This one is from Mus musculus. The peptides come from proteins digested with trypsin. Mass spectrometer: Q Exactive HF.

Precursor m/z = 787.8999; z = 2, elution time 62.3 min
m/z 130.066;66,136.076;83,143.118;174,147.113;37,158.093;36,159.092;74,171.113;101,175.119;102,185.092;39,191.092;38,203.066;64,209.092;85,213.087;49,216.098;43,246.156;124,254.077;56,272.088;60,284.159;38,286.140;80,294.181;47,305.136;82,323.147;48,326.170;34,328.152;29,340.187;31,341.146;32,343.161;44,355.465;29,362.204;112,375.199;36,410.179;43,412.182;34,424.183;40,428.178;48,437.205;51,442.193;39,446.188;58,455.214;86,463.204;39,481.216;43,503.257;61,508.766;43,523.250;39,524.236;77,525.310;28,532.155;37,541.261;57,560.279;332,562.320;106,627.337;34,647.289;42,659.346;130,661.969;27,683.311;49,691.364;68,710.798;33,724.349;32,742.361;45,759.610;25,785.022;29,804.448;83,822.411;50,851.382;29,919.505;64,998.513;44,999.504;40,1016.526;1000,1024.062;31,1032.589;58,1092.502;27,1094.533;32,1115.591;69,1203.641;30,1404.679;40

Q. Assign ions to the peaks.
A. 147.113 y1; 362.204 y3; 562.320 y5; 691.364 y6; 804.448 y7; 1016.526 y9; 508.766 y9++; 1115.591 y10; 1404.679 y13; 171.113 b2; 286.140 b3; 998.513 y9-H2O; 999.504 y9-NH3; 442.193 b5-H2O; 541.261 b6-H2O; 143.118 a2; 284.159 SVP internal; 326.170 PDI internal; 455.214 PDIE internal

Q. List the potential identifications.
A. GIDSSVPDIESLSQK
Probability: 0.99

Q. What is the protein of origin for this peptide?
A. Remodeling and spacing factor 1 (Rsf1, E9PWW9), residues 516 to 530.